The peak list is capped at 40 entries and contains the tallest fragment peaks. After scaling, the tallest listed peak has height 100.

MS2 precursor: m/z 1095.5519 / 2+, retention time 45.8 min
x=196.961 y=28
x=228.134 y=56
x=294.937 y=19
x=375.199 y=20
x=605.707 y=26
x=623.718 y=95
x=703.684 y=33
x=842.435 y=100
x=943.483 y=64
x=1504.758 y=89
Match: INISGSNPYTSITPQEINNK
Posterior probability: 90%
Other candidates: -
Formula: C94H152N26O34
Monoisotopic mass: 2189.0964 Da
Error: -3.3 ppm
Matched intensity: 62%
Cleavage: one end was not made by the enzyme
Annotation:
mz,ion
228.134,b2
375.199,y3
842.435,y7
943.483,y8
1504.758,y13

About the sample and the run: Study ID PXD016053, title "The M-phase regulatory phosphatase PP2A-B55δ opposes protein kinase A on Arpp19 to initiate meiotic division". The sample under study is from Xenopus laevis. The study asks which phosphatase dephosphorylates Arpp19 at serine 109 to release Xenopus oocytes from prophase arrest in response to progesterone, and identifies PP2A-B55δ. Proteomic analysis by LC-MS/MS was used in support of this work. Protease for the digest: trypsin. MS used: Q Exactive Plus.